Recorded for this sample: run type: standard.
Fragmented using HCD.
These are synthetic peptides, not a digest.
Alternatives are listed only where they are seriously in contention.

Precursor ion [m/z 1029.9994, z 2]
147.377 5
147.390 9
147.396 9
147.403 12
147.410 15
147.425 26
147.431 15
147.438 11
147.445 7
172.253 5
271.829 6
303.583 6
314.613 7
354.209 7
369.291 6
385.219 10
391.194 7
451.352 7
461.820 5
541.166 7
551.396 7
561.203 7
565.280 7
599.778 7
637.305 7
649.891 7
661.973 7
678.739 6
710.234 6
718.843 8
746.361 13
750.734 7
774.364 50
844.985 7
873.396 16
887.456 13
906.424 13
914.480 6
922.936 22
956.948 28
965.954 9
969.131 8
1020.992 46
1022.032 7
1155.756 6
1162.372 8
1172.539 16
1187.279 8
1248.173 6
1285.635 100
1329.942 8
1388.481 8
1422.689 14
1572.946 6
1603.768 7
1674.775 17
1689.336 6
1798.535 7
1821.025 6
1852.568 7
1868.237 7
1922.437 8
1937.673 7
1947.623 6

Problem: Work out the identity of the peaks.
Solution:
y3 +HTK	385.219
y7	887.456
y12	1422.689
y14(2+) +C[Carbamidomethyl]Y	873.396
y15(2+) +V	922.936
b5	637.305
b6 +H	774.364
b10	1172.539
b11 +I	1285.635
b14 +PYE	1674.775
b15(2+) +H	906.424
b16(2+) +T	956.948
a6	746.361
parent-H2O(2+)	1020.992

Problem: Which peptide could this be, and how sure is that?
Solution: TIVC[Carbamidomethyl]YHPSVDIPYEHTK
Probability correct: 0.99